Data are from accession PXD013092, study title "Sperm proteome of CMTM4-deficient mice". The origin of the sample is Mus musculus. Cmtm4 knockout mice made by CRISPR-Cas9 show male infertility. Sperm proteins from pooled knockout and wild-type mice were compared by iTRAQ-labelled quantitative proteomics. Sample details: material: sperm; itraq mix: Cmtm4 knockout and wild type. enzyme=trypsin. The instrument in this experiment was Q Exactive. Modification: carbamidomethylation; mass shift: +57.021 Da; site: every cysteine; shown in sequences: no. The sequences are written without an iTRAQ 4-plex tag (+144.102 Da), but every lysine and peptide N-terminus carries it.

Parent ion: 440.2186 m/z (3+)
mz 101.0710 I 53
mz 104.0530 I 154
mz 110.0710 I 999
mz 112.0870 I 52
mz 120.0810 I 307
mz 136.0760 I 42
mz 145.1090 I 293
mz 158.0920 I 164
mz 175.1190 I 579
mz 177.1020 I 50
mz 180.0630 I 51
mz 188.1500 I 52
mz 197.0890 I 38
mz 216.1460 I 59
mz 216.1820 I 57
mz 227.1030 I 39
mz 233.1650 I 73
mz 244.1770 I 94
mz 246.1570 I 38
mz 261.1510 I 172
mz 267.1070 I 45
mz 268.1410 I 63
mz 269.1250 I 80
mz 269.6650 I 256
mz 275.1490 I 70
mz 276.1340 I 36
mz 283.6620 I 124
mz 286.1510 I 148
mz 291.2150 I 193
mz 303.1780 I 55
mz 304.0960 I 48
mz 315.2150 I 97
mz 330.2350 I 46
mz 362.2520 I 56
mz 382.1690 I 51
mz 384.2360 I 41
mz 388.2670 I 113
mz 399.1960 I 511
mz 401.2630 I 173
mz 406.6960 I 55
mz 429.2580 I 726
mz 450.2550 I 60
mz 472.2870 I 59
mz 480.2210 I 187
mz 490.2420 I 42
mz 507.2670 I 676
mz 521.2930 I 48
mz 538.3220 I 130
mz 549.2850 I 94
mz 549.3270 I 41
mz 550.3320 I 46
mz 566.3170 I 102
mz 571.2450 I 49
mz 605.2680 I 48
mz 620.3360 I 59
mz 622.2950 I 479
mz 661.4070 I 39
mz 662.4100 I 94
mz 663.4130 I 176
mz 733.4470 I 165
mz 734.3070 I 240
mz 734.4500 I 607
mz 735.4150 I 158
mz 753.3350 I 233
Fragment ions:
101.0710  imm Q
104.0530  imm M
110.0710  imm H
112.0870  imm R-NH3
120.0810  imm F
145.1090  intact tag
158.0920  y(1)-NH3
175.1190  y(1)
216.1820  a(1)
244.1770  b(1)
275.1490  b(4)-NH3++
276.1340  int FQ
283.6620  b(4)++
286.1510  y(2)-NH3
303.1780  y(2)
304.0960  int MDG
315.2150  b(2)
401.2630  a(3)
406.6960  b(6)++
429.2580  b(3)
490.2420  y(4)-NH3
507.2670  y(4)
538.3220  a(4)
549.2850  b(4)-NH3
566.3170  b(4)
605.2680  y(5)-NH3
622.2950  y(5)
753.3350  y(6)
Peptide candidates:
1. VANHMDGFQR [0.99]
Modifications: only the fixed ones; Mass error: -2.3 ppm; Matched intensity: 60%; Cleavages seen: 8 of 9; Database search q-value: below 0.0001; Source protein: Phosphatidylinositol-3-phosphatase SAC1 (Sacm1l, Q9EP69); Neutral mass: 1317.634 Da